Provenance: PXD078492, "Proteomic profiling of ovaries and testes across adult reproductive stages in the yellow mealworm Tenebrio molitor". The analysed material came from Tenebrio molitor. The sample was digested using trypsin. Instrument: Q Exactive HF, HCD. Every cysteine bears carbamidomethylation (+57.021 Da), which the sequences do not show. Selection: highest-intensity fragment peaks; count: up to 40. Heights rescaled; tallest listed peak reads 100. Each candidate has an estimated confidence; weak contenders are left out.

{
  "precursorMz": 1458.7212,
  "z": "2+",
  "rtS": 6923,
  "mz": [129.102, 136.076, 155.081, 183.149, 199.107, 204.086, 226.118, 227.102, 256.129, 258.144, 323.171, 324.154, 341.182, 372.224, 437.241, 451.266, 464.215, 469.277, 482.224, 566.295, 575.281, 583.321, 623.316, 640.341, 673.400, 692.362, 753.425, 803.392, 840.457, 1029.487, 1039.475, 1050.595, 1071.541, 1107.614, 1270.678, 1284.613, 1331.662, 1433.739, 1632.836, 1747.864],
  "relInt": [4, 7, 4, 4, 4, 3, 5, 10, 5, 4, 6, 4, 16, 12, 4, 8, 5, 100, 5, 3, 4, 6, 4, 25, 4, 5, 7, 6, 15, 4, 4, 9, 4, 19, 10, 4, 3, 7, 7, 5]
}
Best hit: GPTPEPLSNYLDAQYYGPISIGNPPQK
Confidence in the match: very strong, 99%
Alternatives: none close
Mods: none | Formula: C133H198N32O42 | Calculated mass: 2915.4341 Da | Precursor mass error: -2.2 ppm | Matched intensity: 88% | Cleavages seen: 16 of 26 | Observed mass: 2915.428 Da | Termini: one end was not made by the enzyme | Order taken from the database: G1-P2, P4-E5, P6-L7, S8-L11, A13-Q14, P18-I19, P25-K27
Annotation:
y1-H2O+	129.102
Imm-Y	136.076
b2+	155.081
int(PT)	199.107
int(PQ)	226.118
int(PE)	227.102
b3+	256.129
y2-NH3+	258.144
int(PPQ)	323.171
int(PEP)	324.154
y3+	372.224
int(PEPL)	437.241
y4-H2O+	451.266
b5-H2O+	464.215
y4+	469.277
b5+	482.224
y5-NH3+	566.295
int(PLSNY)	575.281
y5+	583.321
y6-NH3+	623.316
y6+	640.341
b7+	692.362
y7+	753.425
y8+	840.457
b10-NH3+	1039.475
y10+	1050.595
y11+	1107.614
y12+	1270.678
b12+	1284.613
y13+	1433.739
y15+	1632.836
y16+	1747.864